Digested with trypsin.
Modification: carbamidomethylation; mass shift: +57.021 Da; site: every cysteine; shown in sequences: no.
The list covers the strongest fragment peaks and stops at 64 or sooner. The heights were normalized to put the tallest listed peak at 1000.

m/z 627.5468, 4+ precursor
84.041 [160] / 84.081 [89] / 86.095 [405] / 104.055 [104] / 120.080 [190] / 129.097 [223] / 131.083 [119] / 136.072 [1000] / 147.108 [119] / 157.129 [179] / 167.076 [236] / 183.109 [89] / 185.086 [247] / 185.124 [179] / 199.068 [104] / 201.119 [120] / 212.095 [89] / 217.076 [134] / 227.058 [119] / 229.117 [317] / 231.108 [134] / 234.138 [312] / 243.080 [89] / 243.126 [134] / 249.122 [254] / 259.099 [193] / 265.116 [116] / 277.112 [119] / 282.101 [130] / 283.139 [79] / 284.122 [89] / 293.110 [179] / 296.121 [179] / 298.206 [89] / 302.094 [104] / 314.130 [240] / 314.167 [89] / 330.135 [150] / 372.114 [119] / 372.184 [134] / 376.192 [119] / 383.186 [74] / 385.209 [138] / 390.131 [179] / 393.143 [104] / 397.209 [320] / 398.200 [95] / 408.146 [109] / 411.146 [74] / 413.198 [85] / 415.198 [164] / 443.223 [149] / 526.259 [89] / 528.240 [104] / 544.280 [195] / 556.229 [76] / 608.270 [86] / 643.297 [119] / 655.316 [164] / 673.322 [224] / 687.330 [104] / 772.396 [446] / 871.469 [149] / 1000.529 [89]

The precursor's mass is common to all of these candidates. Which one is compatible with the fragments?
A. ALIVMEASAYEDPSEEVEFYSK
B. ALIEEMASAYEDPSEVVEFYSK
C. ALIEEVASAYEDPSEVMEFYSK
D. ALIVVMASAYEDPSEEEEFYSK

(B)
Matching b and y ions: 8 for A, 11 for B, 7 for C and 7 for D.

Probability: 99%
Peak assignments: 147.108 [y1], 234.138 [y2], 397.209 [y3], 544.280 [y4], 673.322 [y5], 772.396 [y6], 871.469 [y7], 1000.529 [y8], 185.124 [b2], 298.206 [b3], 687.330 [b6], 526.259 [y4-H2O], 655.316 [y5-H2O], 157.129 [a2], 296.121 [internal-PSE-H2O], 314.130 [internal-PSE], 376.192 [internal-VEF], 390.131 [internal-EEM], 408.146 [internal-YED], 413.198 [internal-PSEV], 84.081 [K-NH3 immonium], 86.095 [L/I immonium], 104.055 [M immonium], 120.080 [F immonium]